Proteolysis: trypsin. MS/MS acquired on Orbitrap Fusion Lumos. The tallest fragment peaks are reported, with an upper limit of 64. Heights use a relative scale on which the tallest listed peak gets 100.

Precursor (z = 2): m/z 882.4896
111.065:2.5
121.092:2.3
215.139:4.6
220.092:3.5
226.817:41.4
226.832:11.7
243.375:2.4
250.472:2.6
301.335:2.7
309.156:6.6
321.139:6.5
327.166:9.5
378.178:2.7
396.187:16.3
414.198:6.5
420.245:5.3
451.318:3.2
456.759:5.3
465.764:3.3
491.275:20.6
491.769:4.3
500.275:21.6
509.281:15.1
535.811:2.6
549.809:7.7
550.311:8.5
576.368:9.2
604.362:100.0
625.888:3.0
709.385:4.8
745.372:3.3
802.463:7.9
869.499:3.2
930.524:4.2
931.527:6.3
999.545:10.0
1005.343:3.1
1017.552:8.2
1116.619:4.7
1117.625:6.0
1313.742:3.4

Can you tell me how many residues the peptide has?
The peptide is 14 residues long.

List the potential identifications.
1. [TMTpro]-DAIPTQSVLTITSN | firm

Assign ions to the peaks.
  215.139 int(LT)
  220.092 y2
  309.156 int(PTQ-H2O)
  321.139 y3
  327.166 int(PTQ)
  414.198 int(PTQS)
  420.245 b1
  491.275 b2
  576.368 a3
  604.362 b3
  802.463 b5
  930.524 b6
  999.545 b7-H2O
  1017.552 b7
  1116.619 b8
  1117.625 b8 M+1
  1313.742 b10-NH3

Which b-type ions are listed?
b1, b2, b3, b5, b6, b7 and b8.

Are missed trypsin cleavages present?
Zero missed sites.

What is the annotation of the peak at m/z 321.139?
For m/z 321.139, the assignment is y3: the last 3 residues (TSN), charge 1+.